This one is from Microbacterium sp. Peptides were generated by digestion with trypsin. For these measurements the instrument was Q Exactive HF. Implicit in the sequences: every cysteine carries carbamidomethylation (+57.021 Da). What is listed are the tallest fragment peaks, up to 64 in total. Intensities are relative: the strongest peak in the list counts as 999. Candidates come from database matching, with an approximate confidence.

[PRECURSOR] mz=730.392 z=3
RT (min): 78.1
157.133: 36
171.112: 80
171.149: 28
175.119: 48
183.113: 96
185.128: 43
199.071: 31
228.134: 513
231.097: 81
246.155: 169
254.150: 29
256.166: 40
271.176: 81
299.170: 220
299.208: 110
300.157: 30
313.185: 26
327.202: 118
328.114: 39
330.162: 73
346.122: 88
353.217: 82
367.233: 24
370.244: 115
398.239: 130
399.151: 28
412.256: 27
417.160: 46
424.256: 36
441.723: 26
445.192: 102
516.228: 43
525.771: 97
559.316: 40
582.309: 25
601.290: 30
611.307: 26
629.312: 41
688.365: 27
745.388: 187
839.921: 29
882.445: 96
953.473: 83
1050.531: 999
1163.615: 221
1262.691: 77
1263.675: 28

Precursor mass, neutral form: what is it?
2188.154 Da, calculated as (m/z − 1.00728) × 3.

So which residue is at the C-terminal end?
Arginine (R)

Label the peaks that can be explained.
y1 at 175.119, y2 at 246.155, y5 at 559.316, y6 at 688.365, y7 at 745.388, y8 at 882.445, y8^2 at 441.723, y9 at 953.473, y10 at 1050.531, y10^2 at 525.771, y11 at 1163.615, y11^2 at 582.309, y12 at 1262.691, y16^2 at 839.921, b3 at 228.134, b4 at 327.202, b5 at 398.239, a4 at 299.208, a5 at 370.244, int AL-CO at 157.133, int VA at 171.112, int AL at 185.128, int TE at 231.097, int GVV at 256.166, int LAD at 300.157, int DTE-H2O at 328.114, int DTE at 346.122, int ADTE at 417.160, int DTEV at 445.192

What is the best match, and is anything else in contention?
AGVVALADTEVLPAHGEAIEAR (near certain)

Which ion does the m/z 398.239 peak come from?
The ion at m/z 398.239 is b5, corresponding to the first 5 residues (AGVVA), charge 1+.